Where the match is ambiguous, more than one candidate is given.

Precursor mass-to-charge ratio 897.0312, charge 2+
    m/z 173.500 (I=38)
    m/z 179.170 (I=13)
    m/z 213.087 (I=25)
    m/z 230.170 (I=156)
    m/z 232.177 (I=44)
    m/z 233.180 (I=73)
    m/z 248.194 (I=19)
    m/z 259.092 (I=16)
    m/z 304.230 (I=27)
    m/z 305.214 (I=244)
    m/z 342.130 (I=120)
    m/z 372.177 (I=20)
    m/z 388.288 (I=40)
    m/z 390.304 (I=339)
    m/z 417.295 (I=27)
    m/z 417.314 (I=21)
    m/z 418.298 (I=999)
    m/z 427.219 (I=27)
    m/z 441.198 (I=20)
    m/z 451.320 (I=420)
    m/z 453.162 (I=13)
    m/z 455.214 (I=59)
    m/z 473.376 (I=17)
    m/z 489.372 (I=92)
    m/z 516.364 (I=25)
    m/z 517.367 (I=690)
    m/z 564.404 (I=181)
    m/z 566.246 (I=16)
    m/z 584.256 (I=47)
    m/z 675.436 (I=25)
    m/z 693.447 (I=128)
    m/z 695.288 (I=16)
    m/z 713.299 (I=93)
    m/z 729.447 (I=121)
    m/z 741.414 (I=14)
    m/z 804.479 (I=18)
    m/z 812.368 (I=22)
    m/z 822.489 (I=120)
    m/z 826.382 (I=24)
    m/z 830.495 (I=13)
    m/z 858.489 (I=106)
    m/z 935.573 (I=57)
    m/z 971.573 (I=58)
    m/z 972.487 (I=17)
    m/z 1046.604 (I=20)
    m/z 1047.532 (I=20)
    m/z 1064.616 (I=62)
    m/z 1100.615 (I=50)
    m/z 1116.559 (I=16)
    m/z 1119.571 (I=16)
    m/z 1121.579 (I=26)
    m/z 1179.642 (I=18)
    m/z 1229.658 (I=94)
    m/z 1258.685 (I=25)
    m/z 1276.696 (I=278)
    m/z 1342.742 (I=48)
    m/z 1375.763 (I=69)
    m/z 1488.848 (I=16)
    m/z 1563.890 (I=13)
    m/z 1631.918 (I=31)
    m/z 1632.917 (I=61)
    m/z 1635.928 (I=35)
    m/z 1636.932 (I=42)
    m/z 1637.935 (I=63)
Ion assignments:
m/z 451.320: y1+
m/z 564.404: y2+
m/z 693.447: y3+
m/z 822.489: y4+
m/z 935.573: y5+
m/z 1064.616: y6+
m/z 1179.642: y7+
m/z 1276.696: y8+
m/z 1375.763: y9+
m/z 418.298: b1+
m/z 517.367: b2+
m/z 729.447: b4+
m/z 858.489: b5+
m/z 971.573: b6+
m/z 1100.615: b7+
m/z 1229.658: b8+
m/z 1342.742: b9+
m/z 675.436: y3-H2O+
m/z 804.479: y4-H2O+
m/z 1046.604: y6-H2O+
m/z 1258.685: y8-H2O+
m/z 390.304: a1+
m/z 489.372: a2+
m/z 830.495: a5+
m/z 213.087: internal-PD
m/z 259.092: internal-EE
m/z 342.130: internal-PDE
m/z 372.177: internal-EIE
m/z 441.198: internal-VPDE
m/z 455.214: internal-PDEI
m/z 584.256: internal-PDEIE
m/z 713.299: internal-PDEIEE
m/z 305.214: tag ion
Match: (+304.21)-IVPDEIEEIK(+304.21)
How sure: 99%
Modified residues: a TMTpro tag on the N-terminus and a TMTpro tag on K10 | Formula: C69[13C]14H139N13[15N]4O25 | Calculated mass: 1792.0479 Da | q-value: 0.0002 | Protein's organism: Rattus norvegicus | Measured neutral mass: 1792.048 Da | Order not fixed by the main ion series: none

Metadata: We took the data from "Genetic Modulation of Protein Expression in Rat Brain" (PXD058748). The biological material was derived from Rattus norvegicus. Sample conditions: material: whole brain. Digested with trypsin. MS/MS on Orbitrap Fusion, fragmentation by HCD.